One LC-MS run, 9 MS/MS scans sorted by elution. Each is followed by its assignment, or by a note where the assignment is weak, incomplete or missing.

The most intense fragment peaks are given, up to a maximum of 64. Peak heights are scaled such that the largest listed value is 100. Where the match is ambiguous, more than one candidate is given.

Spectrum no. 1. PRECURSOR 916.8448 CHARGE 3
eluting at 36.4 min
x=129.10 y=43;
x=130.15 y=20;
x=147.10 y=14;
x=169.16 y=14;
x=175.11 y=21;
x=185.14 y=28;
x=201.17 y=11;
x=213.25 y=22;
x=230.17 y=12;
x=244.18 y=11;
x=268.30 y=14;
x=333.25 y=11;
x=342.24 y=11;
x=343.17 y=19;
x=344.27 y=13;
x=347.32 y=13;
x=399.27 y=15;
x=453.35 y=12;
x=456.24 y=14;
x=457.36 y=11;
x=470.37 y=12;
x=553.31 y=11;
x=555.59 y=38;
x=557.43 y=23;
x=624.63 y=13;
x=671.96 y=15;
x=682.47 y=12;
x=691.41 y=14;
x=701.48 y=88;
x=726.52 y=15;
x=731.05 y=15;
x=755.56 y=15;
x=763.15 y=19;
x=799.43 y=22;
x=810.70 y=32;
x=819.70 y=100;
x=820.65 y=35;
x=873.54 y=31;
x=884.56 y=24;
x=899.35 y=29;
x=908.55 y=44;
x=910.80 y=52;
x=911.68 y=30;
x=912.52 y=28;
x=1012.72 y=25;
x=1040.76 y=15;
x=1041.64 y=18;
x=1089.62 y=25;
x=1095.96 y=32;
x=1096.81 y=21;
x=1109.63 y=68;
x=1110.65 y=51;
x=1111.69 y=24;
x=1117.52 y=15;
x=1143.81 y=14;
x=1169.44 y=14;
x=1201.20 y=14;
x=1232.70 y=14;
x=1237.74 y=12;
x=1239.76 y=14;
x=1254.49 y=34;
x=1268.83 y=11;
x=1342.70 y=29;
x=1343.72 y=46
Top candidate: RIEAEEAIKGLNGQKPPGATEPITVK at M+2
Assignment confidence: 0.98
Fragment matches: [(147.10, "y(1)"), (347.32, "y(3)"), (557.43, "y(5)"), (1012.72, "y(10)"), (1109.63, "y(11)"), (555.59, "y(11)++"), (1237.74, "y(12)"), (399.27, "b(3)"), (470.37, "b(4)"), (799.43, "b(7)"), (691.41, "b(13)++"), (755.56, "b(14)++"), (819.70, "b(15)++"), (1095.96, "b(21)++"), (731.05, "b(21)+++"), (763.15, "b(22)+++"), (453.35, "b(4)-NH3"), (682.47, "b(13)-H2O++"), (810.70, "b(15)-H2O++"), (884.56, "a(8)"), (129.10, "a(1) or y(1)-H2O"), (1110.65, "y(11) isotope")]

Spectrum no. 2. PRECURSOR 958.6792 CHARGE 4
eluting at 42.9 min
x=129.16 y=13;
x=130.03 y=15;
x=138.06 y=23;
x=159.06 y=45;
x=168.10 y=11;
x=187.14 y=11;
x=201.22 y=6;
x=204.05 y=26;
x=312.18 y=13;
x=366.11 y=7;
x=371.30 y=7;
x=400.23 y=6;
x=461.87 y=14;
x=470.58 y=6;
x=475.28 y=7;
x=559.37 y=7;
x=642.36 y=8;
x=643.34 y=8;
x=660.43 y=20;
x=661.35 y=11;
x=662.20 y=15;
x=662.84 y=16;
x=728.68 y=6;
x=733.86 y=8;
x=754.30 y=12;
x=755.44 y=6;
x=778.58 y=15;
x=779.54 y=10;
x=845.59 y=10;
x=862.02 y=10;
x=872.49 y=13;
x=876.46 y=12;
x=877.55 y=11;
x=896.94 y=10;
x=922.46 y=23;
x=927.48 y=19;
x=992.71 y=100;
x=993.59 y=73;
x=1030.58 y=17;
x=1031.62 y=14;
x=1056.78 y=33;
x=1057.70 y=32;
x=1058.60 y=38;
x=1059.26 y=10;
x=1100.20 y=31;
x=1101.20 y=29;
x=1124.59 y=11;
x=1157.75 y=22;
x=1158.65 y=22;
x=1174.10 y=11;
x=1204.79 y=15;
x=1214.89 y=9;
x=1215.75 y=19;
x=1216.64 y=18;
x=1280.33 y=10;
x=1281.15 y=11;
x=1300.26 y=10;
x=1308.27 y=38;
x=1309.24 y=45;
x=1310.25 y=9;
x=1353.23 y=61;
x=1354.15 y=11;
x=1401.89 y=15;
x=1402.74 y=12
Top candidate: TPLYGQPSWWGEDDSGAPSEDRHQEEPYSERPK at M+1
Assignment confidence: 0.85
Other possibilities: anything else (confidence 0.15)
Fragment matches: [(400.23, "y(3)"), (876.46, "y(7)"), (778.58, "y(12)++"), (992.71, "y(16)++"), (662.20, "y(16)+++"), (1056.78, "y(18)++"), (1100.20, "y(19)++"), (733.86, "y(19)+++"), (1157.75, "y(20)++"), (1308.27, "y(23)++"), (872.49, "y(23)+++"), (1174.10, "y(30)+++"), (312.18, "b(3)"), (475.28, "b(4)"), (660.43, "b(6)"), (1030.58, "b(9)"), (129.16, "y(1)-H2O"), (642.36, "b(6)-H2O"), (159.06, "imm. W"), (661.35, "b(6) isotope")]

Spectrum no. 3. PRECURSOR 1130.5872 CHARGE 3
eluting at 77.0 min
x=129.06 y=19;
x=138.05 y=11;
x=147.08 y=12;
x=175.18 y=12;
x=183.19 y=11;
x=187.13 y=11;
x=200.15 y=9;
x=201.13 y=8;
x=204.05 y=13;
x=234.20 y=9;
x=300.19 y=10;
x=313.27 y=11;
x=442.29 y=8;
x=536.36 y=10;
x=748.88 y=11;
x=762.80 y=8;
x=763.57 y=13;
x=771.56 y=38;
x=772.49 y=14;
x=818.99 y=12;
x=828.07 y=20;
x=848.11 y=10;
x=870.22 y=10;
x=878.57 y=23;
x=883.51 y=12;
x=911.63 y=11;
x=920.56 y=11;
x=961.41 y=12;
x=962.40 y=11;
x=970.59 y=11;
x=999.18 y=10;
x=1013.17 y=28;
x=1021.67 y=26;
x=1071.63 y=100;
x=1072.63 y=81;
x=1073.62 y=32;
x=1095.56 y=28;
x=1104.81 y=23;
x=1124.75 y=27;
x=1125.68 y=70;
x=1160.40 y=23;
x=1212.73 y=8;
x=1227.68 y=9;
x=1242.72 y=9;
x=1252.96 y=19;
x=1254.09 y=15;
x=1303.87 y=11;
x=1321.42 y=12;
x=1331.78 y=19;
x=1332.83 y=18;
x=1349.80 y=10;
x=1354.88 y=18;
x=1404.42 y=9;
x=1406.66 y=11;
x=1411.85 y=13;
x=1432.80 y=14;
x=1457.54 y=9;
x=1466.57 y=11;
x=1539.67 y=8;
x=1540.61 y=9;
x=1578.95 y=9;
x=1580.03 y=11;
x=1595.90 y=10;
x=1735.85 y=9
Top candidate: QALEQISDFRN[+0.9840]THITTTTFIPEQIQTLSR
Assignment confidence: 0.90
Fragment matches: [(175.18, "y(1)"), (1071.63, "y(9)"), (536.36, "y(9)++"), (1331.78, "y(11)"), (1432.80, "y(12)"), (1735.85, "y(15)"), (1539.67, "y(26)++"), (1595.90, "y(27)++"), (200.15, "b(2)"), (313.27, "b(3)"), (442.29, "b(4)"), (771.56, "b(13)++"), (828.07, "b(14)++"), (878.57, "b(15)++"), (1160.40, "b(20)++"), (183.19, "b(2)-NH3"), (818.99, "b(14)-H2O++"), (970.59, "b(17)-H2O++"), (1124.75, "parent-H2O+++"), (1072.63, "y(9) isotope"), (1332.83, "y(11) isotope")]

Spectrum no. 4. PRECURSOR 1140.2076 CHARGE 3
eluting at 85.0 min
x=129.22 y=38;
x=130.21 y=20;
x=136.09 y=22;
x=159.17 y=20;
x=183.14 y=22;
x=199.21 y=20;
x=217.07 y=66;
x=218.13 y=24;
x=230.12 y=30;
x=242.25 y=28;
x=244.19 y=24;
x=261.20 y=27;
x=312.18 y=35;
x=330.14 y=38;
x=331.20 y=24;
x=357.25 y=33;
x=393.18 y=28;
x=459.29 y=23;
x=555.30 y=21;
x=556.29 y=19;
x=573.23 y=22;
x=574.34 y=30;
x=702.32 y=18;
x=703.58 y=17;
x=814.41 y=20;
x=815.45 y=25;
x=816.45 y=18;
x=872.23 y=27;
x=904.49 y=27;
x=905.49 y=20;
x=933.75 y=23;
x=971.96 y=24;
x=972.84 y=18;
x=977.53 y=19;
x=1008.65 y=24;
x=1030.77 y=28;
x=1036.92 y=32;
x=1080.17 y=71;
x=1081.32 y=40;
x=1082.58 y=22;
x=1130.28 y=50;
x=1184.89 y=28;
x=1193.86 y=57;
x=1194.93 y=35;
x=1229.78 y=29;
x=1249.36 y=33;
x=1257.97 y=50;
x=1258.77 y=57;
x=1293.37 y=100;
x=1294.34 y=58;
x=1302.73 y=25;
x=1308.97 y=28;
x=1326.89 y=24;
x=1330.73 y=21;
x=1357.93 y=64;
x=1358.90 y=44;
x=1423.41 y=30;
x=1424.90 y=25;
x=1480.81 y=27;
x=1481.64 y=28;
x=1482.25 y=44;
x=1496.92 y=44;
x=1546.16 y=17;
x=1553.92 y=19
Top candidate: SELQDMEAQQVSEAESAREQLQDLQDQIAK at M+1
Assignment confidence: 0.85
Other possibilities: anything else (confidence 0.15)
Fragment matches: [(459.29, "y(4)"), (574.34, "y(5)"), (702.32, "y(6)"), (815.45, "y(7)"), (872.23, "y(15)++"), (971.96, "y(17)++"), (1036.92, "y(18)++"), (1080.17, "y(19)++"), (1193.86, "y(21)++"), (1257.97, "y(22)++"), (1293.37, "y(23)++"), (1357.93, "y(24)++"), (1423.41, "y(25)++"), (217.07, "b(2)"), (330.14, "b(3)"), (573.23, "b(5)"), (904.49, "b(8)"), (129.22, "y(1)-H2O"), (199.21, "b(2)-H2O"), (312.18, "b(3)-H2O"), (555.30, "b(5)-H2O")]

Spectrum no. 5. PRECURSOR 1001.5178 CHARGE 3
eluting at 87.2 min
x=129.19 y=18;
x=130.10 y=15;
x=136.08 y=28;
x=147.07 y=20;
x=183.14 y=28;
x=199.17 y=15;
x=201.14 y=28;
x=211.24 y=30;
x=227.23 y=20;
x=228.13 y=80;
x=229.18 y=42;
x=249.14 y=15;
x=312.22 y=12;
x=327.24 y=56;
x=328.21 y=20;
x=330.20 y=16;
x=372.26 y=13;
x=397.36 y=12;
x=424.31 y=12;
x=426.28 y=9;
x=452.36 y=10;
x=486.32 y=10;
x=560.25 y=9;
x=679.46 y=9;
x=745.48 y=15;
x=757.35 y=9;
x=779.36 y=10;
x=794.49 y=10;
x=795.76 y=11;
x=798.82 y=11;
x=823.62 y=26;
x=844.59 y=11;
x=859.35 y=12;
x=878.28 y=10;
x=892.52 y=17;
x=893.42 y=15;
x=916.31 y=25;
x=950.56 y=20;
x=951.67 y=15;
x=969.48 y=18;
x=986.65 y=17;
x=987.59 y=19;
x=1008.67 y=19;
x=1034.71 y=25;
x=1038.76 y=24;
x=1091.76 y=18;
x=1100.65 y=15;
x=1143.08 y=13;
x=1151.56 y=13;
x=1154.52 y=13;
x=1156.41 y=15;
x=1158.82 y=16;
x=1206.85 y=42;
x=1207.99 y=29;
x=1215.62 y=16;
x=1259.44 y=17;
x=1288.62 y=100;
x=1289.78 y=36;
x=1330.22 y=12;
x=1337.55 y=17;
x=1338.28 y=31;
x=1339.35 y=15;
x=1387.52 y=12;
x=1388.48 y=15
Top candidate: LNVVYTEDHVFSSEYYSPLRDLLLK at M+2
Assignment confidence: 0.99
Fragment matches: [(147.07, "y(1)"), (486.32, "y(4)"), (757.35, "y(6)"), (1091.76, "y(18)++"), (1156.41, "y(19)++"), (1206.85, "y(20)++"), (1288.62, "y(21)++"), (859.35, "y(21)+++"), (1337.55, "y(22)++"), (1387.52, "y(23)++"), (228.13, "b(2)"), (327.24, "b(3)"), (426.28, "b(4)"), (892.52, "b(15)++"), (129.19, "y(1)-H2O"), (950.56, "y(8)-NH3"), (1008.67, "b(17)-H2O++"), (798.82, "y(13)++ or y(20)-H2O+++"), (916.31, "y(15)++ or b(8)-H2O"), (136.08, "imm. Y"), (951.67, "y(8)-NH3 isotope")]

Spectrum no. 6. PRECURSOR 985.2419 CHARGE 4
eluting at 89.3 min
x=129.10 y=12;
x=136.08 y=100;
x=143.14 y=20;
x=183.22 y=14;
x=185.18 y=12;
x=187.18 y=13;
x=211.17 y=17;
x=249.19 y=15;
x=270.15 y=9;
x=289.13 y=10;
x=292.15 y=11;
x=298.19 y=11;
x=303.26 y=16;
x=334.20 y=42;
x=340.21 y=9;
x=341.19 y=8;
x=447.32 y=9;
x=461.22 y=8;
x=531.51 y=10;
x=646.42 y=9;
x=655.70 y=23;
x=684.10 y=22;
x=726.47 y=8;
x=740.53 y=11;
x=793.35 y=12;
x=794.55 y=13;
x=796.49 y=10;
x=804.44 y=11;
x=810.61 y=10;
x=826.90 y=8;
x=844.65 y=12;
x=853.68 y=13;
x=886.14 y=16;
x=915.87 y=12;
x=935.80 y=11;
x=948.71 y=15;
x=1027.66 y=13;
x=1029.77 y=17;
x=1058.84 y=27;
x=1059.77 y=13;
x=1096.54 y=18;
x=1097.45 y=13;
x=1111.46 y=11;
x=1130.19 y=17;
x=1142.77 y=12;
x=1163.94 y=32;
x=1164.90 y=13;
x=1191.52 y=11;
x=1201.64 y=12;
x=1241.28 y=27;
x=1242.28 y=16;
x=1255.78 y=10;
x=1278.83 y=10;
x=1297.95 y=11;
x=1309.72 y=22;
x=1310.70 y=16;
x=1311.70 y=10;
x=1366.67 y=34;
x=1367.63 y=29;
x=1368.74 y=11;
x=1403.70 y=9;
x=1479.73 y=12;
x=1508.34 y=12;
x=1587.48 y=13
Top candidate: GLYLTTISATDEDSGKNADIVYQLGPNASFFDLDRK at M+3
Assignment confidence: 0.95
Fragment matches: [(303.26, "y(2)"), (531.51, "y(4)"), (646.42, "y(5)"), (793.35, "y(6)"), (1027.66, "y(8)"), (1309.72, "y(11)"), (1366.67, "y(12)"), (684.10, "y(12)++"), (1479.73, "y(13)"), (740.53, "y(13)++"), (886.14, "y(15)++"), (935.80, "y(16)++"), (1508.34, "y(27)++"), (1029.77, "y(28)+++"), (1587.48, "y(29)++"), (1058.84, "y(29)+++"), (1096.54, "y(30)+++"), (1130.19, "y(31)+++"), (1163.94, "y(32)+++"), (1201.64, "y(33)+++"), (1255.78, "y(34)+++"), (334.20, "b(3)"), (447.32, "b(4)"), (826.90, "b(16)++"), (129.10, "y(1)-H2O"), (143.14, "a(2)"), (804.44, "y(14)++ or y(21)+++"), (136.08, "imm. Y"), (1310.70, "y(11) isotope"), (1367.63, "y(12) isotope")]

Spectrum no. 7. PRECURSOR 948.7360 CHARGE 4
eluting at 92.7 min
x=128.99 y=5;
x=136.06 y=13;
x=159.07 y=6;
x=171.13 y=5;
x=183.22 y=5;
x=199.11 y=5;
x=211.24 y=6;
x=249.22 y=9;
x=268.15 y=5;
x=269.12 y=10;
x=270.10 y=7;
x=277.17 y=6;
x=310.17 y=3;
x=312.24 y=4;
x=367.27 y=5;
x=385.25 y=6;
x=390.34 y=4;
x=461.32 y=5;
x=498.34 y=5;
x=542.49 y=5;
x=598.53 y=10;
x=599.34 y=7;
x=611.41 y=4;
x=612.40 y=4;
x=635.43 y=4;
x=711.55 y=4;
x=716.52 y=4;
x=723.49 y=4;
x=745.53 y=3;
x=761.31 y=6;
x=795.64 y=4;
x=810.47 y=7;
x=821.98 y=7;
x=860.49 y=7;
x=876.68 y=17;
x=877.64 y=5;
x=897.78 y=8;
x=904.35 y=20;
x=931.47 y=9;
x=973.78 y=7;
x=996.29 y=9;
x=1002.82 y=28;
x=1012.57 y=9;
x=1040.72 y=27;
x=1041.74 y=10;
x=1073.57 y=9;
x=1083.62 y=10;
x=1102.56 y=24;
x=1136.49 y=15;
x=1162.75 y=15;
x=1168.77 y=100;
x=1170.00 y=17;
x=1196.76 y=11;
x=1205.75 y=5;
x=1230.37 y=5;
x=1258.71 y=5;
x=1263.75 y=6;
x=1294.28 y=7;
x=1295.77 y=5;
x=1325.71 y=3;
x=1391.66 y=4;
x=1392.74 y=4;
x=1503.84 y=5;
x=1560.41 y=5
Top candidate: ASQPTSVISQVIDMRDEEFSVSSVLASDVIHASRK at M+3
Assignment confidence: 0.95
Fragment matches: [(390.34, "y(3)"), (461.32, "y(4)"), (598.53, "y(5)"), (711.55, "y(6)"), (810.47, "y(7)"), (1012.57, "y(9)"), (1083.62, "y(10)"), (542.49, "y(10)++"), (1196.76, "y(11)"), (1295.77, "y(12)"), (1002.82, "y(27)+++"), (1073.57, "y(29)+++"), (159.07, "b(2)"), (269.12, "b(3)-H2O"), (367.27, "b(4)-NH3")]

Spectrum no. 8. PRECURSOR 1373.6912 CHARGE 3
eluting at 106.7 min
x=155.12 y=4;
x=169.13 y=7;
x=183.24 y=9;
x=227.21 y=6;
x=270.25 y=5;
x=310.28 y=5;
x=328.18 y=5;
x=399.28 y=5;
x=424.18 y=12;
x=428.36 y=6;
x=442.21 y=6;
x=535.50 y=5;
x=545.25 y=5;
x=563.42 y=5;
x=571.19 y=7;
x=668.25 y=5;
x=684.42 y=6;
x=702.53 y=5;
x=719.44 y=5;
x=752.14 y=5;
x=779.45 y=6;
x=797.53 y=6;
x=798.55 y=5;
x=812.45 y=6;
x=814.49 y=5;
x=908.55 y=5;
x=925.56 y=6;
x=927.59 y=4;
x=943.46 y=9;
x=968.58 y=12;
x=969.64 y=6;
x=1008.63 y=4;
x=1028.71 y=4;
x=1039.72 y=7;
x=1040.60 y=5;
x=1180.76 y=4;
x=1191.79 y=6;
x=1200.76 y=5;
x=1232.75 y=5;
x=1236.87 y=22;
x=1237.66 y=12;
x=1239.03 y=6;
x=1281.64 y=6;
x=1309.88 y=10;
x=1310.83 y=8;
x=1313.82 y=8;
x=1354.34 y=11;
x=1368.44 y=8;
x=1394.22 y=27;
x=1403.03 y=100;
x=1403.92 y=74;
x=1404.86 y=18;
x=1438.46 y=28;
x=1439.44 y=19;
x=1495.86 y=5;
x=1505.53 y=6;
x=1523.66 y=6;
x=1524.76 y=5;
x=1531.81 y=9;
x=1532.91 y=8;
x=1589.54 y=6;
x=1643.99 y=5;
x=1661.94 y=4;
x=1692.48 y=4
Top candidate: LLTATDSIQLWAPPGGDILEEEEDVDNRAPPVLN[+0.9840]DWK at M+1
Assignment confidence: 0.50
Other possibilities: LLTATDSIQLWAPPGGDILEEEEDVDNRAPPVLNDWK at M+2 (confidence 0.25); LLTATDSIQLWAPPGGDILEEEEDVDN[+0.9840]RAPPVLNDWK at M+1 (confidence 0.10)
The 1 Da shift has two readings: isotope or deamidation.
Fragment matches for the first candidate: [(563.42, "y(4)"), (1191.79, "y(20)++"), (1403.03, "y(25)++"), (1438.46, "y(26)++"), (1531.81, "y(27)++"), (227.21, "b(2)"), (328.18, "b(3)"), (399.28, "b(4)"), (702.53, "b(7)"), (943.46, "b(9)"), (1313.82, "b(12)"), (545.25, "y(4)-H2O"), (1394.22, "y(25)-H2O++"), (310.28, "b(3)-H2O"), (684.42, "b(7)-H2O"), (797.53, "b(8)-H2O"), (1039.72, "b(10)-NH3"), (1028.71, "a(10)")]

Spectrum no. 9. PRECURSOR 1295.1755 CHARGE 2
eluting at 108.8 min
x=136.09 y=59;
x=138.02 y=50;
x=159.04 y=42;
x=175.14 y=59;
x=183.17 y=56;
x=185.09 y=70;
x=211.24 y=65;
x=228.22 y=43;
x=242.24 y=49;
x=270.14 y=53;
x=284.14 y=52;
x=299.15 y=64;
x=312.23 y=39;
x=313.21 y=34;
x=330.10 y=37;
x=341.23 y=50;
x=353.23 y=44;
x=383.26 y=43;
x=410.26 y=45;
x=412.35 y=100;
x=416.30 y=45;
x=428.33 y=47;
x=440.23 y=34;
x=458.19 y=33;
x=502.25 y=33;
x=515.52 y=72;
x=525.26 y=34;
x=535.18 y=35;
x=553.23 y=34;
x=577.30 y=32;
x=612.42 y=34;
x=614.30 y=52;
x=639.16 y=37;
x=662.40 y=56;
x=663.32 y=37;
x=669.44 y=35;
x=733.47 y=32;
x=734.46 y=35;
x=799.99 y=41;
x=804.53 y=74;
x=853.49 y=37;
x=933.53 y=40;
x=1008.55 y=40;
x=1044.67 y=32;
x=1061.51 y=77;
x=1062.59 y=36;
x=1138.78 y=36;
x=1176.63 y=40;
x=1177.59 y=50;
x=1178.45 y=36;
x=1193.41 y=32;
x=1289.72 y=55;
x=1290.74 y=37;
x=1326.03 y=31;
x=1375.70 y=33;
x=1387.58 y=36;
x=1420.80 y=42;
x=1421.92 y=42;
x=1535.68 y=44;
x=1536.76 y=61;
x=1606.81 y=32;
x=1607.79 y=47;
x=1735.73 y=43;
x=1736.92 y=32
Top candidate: IAVQLQSIEADMLDQEAAFVQIR at M+1
Assignment confidence: 0.99
Fragment matches: [(175.14, "y(1)"), (416.30, "y(3)"), (515.52, "y(4)"), (662.40, "y(5)"), (733.47, "y(6)"), (804.53, "y(7)"), (933.53, "y(8)"), (1061.51, "y(9)"), (1176.63, "y(10)"), (1289.72, "y(11)"), (1420.80, "y(12)"), (1535.68, "y(13)"), (1606.81, "y(14)"), (1735.73, "y(15)"), (185.09, "b(2)"), (284.14, "b(3)"), (412.35, "b(4)"), (525.26, "b(5)"), (853.49, "b(8)"), (270.14, "y(2)-H2O"), (1062.59, "y(9) isotope"), (1290.74, "y(11) isotope"), (1421.92, "y(12) isotope"), (1736.92, "y(15) isotope")]

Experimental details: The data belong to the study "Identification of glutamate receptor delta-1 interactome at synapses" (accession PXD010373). The specimen is from Mus musculus. Experimental condition: strain: Swiss; material: brain synaptic membrane fraction; time: postnatal day 15; extract: immunoprecipitation, on-bead tryptic digest. The enzyme used for digestion was trypsin. Fragment spectra were generated by HCD and measured on Orbitrap Fusion Lumos. Fragment tolerance: 0.5 m/z.